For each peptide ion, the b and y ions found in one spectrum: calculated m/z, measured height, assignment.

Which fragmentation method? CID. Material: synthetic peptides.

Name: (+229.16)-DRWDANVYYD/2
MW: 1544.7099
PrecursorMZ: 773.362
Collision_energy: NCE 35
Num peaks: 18
297.108 5 y2
345.197 6 b1
437.224 1 b5^2
460.171 3 y3
494.246 24 b6^2
501.298 4 b2
543.780 32 b7^2
559.240 1 y4
625.312 100 b8^2
687.378 3 b3
706.843 61 b9^2
744.320 21 y6
802.405 24 b4
873.442 3 b5
987.485 8 b6
1086.553 19 b7
1201.527 6 y9
1249.616 14 b8

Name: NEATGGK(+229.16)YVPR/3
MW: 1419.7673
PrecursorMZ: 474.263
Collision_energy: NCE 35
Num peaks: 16
175.119 8 y1
244.093 25 b2
272.172 22 y2
315.130 15 b3
371.240 9 y3
416.178 16 b4
444.243 14 b7^2
446.284 7 y5^2
503.306 51 y7^2
525.775 6 b8^2
534.303 11 y4
553.830 72 y8^2
575.309 20 b9^2
589.348 100 y9^2
623.835 13 b10^2
653.869 2 y10^2

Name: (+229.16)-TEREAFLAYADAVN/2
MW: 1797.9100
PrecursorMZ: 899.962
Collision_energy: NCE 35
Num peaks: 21
460.260 2 b2
538.801 4 b7^2
574.319 6 b8^2
652.294 2 y6
655.851 8 b9^2
670.336 4 y12^2
691.369 12 b10^2
723.331 5 y7
734.857 3 y13^2
745.404 2 b4
748.883 100 b11^2
784.401 56 b12^2
816.441 3 b5
833.936 52 b13^2
836.415 6 y8
963.510 3 b6
1076.594 6 b7
1147.631 7 b8
1310.694 4 b9
1339.664 1 y12
1381.731 2 b10

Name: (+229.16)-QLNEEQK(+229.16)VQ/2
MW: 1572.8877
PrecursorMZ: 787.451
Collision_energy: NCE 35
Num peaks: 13
358.229 9 b1
471.313 6 b2
585.356 8 b3
603.403 9 y3
664.882 71 b7^2
714.398 100 b4
731.461 12 y4
843.441 13 b5
860.504 10 y5
971.500 6 b6
989.547 8 y6
1103.589 9 y7
1216.673 13 y8

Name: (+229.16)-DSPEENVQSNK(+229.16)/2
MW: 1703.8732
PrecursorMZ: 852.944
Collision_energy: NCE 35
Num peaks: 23
345.197 83 b1
376.276 25 y1
402.742 2 y5^2
432.229 55 b2
490.319 24 y2
529.282 2 b3
577.351 69 y3
637.333 6 y9^2
658.325 53 b4
680.849 6 y10^2
705.409 65 y4
787.367 67 b5
804.478 41 y5
901.410 54 b6
918.521 67 y6
1000.478 47 b7
1047.563 49 y7
1128.537 49 b8
1176.606 9 y8
1215.569 16 b9
1273.659 93 y9
1329.612 22 b10
1360.691 100 y10

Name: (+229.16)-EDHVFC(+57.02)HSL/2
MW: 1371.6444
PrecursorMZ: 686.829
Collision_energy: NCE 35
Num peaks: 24
219.134 2 y2
332.150 1 y5^2
355.687 1 b4^2
356.193 20 y3
359.213 15 b1
381.684 1 y6^2
429.221 8 b5^2
450.213 1 y7^2
474.240 76 b2
507.727 8 y8^2
509.237 21 b6^2
516.224 22 y4
577.766 66 b7^2
611.299 39 b3
621.282 100 b8^2
663.292 53 y5
710.367 38 b4
762.360 7 y6
857.435 61 b5
899.419 42 y7
1014.446 7 y8
1017.466 36 b6
1154.525 1 b7
1241.557 1 b8

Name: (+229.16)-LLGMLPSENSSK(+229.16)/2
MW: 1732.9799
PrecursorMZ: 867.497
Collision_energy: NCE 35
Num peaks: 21
343.254 13 b1
376.276 4 y1
456.338 14 b2
463.308 5 y2
513.360 18 b3
550.340 5 y3
644.400 51 b4
664.383 12 y4
757.484 63 b5
793.425 3 y5
880.457 4 y6
941.569 2 b7
977.510 100 y7
1070.612 6 b8
1090.594 18 y8
1184.655 2 b9
1221.635 7 y9
1271.687 1 b10
1278.656 22 y10
1358.719 2 b11
1391.740 14 y11

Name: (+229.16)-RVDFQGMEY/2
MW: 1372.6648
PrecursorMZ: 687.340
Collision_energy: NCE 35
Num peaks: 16
311.124 1 y2
374.221 1 b4^2
386.271 3 b1
438.250 7 b5^2
466.761 11 b6^2
485.340 1 b2
532.281 23 b7^2
596.803 100 b8^2
600.367 33 b3
627.244 1 y5
747.435 3 b4
774.313 7 y6
875.494 6 b5
932.515 5 b6
1063.556 8 b7
1192.598 4 b8

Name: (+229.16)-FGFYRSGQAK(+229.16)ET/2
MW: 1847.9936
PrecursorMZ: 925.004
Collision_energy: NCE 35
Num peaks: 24
377.239 5 b1
434.260 3 b2
553.312 5 y8^2
581.328 7 b3
606.366 6 y3
634.843 2 y9^2
677.403 7 y4
708.378 3 y10^2
736.888 4 y11^2
744.392 5 b4
800.954 37 b10^2
805.462 6 y5
862.483 10 y6
865.475 100 b11^2
900.493 10 b5
949.515 14 y7
987.525 3 b6
1044.546 3 b7
1105.616 4 y8
1172.605 6 b8
1243.642 7 b9
1268.680 5 y9
1415.748 2 y10
1472.770 8 y11

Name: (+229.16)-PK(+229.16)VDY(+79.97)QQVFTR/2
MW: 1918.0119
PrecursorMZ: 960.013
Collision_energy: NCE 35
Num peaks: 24
423.235 9 y3
522.303 4 y4
618.276 1 y9^2
635.336 2 b6^2
650.362 6 y5
684.481 17 b2
699.365 14 b7^2
748.899 12 b8^2
778.421 4 y6
783.549 14 b3
796.905 3 y10^2
822.434 6 b9^2
872.957 15 b10^2
898.576 100 b4
1021.450 75 y7
1136.477 14 y8
1141.606 2 b5
1235.546 15 y9
1269.664 4 b6
1397.723 5 b7
1496.792 11 b8
1592.803 3 y10
1643.860 5 b9
1744.908 5 b10

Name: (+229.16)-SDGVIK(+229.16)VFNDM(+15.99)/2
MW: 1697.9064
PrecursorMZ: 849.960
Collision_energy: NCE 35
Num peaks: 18
317.202 1 b1
432.229 20 b2
489.251 2 b3
529.834 8 b6^2
542.192 2 y4
579.368 7 b7^2
588.319 5 b4
641.260 1 y5
652.903 12 b8^2
691.863 1 y10^2
701.403 10 b5
709.924 14 b9^2
767.438 100 b10^2
998.518 3 y6
1058.661 3 b6
1111.602 3 y7
1157.729 3 b7
1267.692 9 y9

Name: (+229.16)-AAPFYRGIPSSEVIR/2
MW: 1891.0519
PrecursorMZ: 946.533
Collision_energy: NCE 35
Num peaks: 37
288.203 1 y2
301.207 28 b1
372.244 35 b2
387.271 23 y3
469.297 2 b3
496.779 2 b7^2
516.314 6 y4
553.321 4 b8^2
601.848 3 b9^2
603.346 7 y5
616.366 15 b4
638.854 2 y11^2
645.364 6 b10^2
688.880 4 b11^2
690.378 3 y6
753.401 100 b12^2
760.915 34 y13^2
779.429 14 b5
787.431 64 y7
796.433 19 y14^2
802.935 96 b13^2
859.477 79 b14^2
900.515 11 y8
935.530 11 b6
957.536 42 y9
992.552 9 b7
1105.636 26 b8
1113.637 4 y10
1202.688 1 b9
1276.701 2 y11
1289.720 3 b10
1376.752 4 b11
1505.795 40 b12
1520.822 4 y13
1591.859 1 y14
1604.863 13 b13
1717.948 49 b14

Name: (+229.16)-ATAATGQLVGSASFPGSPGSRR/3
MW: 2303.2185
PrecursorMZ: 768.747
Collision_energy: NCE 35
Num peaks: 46
286.667 13 y5^2
301.207 11 b1
330.183 5 y6^2
331.220 2 y2
358.694 6 y7^2
402.255 12 b2
407.220 45 y8^2
418.252 2 y3
473.292 24 b3
475.274 1 y4
480.754 12 y9^2
524.270 12 y10^2
544.329 44 b4
559.789 8 y11^2
572.326 12 y5
603.305 6 y12^2
631.815 12 y13^2
645.377 38 b5
659.358 3 y6
681.350 13 y14^2
702.398 13 b6
716.380 3 y7
737.892 20 y15^2
801.921 7 y16^2
813.433 25 y8
830.457 100 b7
880.956 10 y18^2
916.474 22 y19^2
943.541 66 b8
951.993 36 y20^2
960.501 7 y9
1002.516 48 y21^2
1042.609 31 b9
1047.533 10 y10
1065.561 69 b21^2
1099.631 9 b10
1118.570 3 y11
1186.663 5 b11
1205.602 4 y12
1257.700 4 b12
1262.624 10 y13
1344.732 15 b13
1361.692 3 y14
1474.776 8 y15
1491.800 6 b14
1732.907 2 b17

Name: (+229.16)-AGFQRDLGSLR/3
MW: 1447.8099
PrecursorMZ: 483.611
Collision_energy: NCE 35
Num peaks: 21
175.119 7 y1
273.174 1 y5^2
288.203 1 y2
301.207 2 b1
358.229 3 b2
375.235 2 y3
395.232 8 b5^2
408.738 2 y7^2
432.257 20 y4
452.746 100 b6^2
472.767 3 y8^2
505.297 6 b3
509.288 2 b7^2
537.798 3 b8^2
545.341 53 y5
546.301 12 y9^2
574.812 3 y10^2
581.314 12 b9^2
633.356 5 b4
637.856 23 b10^2
660.367 9 y6